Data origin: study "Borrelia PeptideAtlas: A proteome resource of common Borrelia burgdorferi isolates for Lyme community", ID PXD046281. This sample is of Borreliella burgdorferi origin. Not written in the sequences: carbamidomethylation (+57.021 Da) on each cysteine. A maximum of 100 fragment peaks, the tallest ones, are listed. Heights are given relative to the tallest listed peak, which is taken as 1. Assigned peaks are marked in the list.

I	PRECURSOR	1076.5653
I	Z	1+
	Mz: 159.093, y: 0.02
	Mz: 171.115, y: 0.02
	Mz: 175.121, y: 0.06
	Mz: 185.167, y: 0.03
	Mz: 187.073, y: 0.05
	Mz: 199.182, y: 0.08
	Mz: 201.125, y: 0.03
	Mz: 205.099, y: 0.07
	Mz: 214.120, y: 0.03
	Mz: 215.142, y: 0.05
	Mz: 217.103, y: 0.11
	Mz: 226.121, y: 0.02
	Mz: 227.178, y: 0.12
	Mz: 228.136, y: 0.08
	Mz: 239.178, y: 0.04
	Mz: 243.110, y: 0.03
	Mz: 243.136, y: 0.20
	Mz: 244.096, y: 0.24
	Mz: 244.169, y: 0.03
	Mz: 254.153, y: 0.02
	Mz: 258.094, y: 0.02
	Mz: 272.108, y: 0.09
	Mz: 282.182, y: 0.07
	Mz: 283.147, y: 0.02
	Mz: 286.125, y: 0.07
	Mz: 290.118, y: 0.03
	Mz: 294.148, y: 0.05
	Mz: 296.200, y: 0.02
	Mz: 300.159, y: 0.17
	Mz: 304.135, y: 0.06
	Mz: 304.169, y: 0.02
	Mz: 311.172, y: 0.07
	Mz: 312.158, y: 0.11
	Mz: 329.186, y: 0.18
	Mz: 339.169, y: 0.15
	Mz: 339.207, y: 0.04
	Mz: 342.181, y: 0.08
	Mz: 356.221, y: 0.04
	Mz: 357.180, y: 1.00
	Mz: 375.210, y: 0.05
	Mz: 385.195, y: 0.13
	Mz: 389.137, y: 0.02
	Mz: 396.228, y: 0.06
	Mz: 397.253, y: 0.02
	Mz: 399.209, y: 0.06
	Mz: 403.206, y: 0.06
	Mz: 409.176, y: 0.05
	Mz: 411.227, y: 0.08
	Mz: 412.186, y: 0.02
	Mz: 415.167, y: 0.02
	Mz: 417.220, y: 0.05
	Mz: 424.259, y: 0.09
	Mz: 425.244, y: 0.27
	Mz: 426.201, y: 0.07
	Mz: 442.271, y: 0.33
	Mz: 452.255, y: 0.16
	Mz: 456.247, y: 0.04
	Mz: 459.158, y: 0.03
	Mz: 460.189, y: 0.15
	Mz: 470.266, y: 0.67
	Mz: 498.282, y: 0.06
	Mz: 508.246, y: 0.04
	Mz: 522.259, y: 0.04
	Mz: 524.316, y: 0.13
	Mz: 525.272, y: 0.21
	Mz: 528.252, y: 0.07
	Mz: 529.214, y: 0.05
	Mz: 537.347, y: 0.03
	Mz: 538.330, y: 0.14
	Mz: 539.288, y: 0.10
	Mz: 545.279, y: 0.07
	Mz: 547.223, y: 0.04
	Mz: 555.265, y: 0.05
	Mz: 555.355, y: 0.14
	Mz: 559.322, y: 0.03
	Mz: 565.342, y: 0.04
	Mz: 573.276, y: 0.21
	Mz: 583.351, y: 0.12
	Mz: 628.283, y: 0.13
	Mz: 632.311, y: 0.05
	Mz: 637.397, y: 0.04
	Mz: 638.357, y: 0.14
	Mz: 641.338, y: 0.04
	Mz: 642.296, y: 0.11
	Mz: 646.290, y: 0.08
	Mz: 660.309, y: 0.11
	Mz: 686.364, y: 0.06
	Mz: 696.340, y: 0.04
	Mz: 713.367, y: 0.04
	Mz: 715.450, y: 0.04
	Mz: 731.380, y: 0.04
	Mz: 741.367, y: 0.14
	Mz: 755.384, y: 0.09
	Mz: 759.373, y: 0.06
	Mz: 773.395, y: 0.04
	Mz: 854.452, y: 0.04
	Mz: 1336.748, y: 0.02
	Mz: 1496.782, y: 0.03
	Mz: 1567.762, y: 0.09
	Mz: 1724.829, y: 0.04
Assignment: no reliable match
Neutral mass: 1075.558 Da